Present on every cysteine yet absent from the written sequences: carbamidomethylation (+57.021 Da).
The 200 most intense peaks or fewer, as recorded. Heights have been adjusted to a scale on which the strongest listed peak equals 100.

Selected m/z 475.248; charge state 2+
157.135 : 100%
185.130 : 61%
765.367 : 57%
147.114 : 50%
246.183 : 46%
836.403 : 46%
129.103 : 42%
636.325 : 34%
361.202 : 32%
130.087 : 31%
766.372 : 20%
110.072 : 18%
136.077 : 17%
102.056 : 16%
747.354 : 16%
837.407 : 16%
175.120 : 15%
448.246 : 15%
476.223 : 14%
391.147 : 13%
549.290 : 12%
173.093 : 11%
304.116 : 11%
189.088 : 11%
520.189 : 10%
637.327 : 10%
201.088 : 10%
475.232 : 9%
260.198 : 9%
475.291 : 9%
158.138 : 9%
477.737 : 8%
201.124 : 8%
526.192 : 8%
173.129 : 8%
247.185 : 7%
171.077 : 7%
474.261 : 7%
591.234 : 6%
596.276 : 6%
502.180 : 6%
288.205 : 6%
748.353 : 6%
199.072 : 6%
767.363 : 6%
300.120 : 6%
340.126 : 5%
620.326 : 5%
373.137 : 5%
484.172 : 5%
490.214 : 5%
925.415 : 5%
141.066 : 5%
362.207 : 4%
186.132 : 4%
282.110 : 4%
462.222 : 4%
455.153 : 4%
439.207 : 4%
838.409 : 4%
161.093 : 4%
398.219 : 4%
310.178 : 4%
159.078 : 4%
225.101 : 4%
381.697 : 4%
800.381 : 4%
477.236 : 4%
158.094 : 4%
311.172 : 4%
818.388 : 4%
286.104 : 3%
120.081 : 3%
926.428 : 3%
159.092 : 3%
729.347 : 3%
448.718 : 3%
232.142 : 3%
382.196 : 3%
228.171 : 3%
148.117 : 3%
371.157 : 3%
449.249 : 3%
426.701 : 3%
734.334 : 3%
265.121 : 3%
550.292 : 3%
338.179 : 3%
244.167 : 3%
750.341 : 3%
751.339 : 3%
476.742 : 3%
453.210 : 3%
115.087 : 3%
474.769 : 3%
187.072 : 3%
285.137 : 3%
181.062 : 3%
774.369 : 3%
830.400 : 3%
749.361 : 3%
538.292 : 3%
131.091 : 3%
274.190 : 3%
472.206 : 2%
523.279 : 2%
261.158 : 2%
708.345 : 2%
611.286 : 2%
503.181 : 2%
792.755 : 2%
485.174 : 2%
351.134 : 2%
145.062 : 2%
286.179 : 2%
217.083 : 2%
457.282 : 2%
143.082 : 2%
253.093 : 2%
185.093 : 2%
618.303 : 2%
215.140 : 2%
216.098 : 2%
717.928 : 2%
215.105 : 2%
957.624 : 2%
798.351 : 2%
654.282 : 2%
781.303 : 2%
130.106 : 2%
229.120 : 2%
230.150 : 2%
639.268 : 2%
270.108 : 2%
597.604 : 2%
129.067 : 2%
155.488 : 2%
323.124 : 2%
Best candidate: LAESTSDVK, 0.99
PTMs: none; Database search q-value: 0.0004; Precursor neutral mass: 948.481 Da; Order taken from the database: S6-D7
Peak assignments:
102.056 E immonium
129.103 y1-H2O
130.087 y1-NH3
130.106 y1-H2O iso1
131.091 y1-NH3 iso1
147.114 y1
148.117 y1 iso1
157.135 a2
158.138 a2 iso1
161.093 internal ST-CO
171.077 internal ST-H2O
173.093 internal AE-CO
185.130 b2
186.132 b2 iso1
189.088 internal ST
199.072 internal ES-H2O
201.088 internal AE
215.105 internal DV
217.083 internal ES
228.171 y2-H2O
246.183 y2
247.185 y2 iso1
286.104 internal TSD-H2O
286.179 a3
304.116 internal TSD
391.147 internal STSD
448.246 y4
449.249 y4 iso1
549.290 y5
550.292 y5 iso1
636.325 y6
637.327 y6 iso1
747.354 y7-H2O
748.353 y7-H2O iso1
749.361 y7-H2O iso2
765.367 y7
766.372 y7 iso1
818.388 y8-H2O
836.403 y8
837.407 y8 iso1
838.409 y8 iso2

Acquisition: Sample: Candida albicans. Recorded for this sample: material: isolated mitochondria; extract: FASP trypsin digest. enzyme=trypsin. Precursors were fragmented using HCD; instrument: LTQ Orbitrap Elite.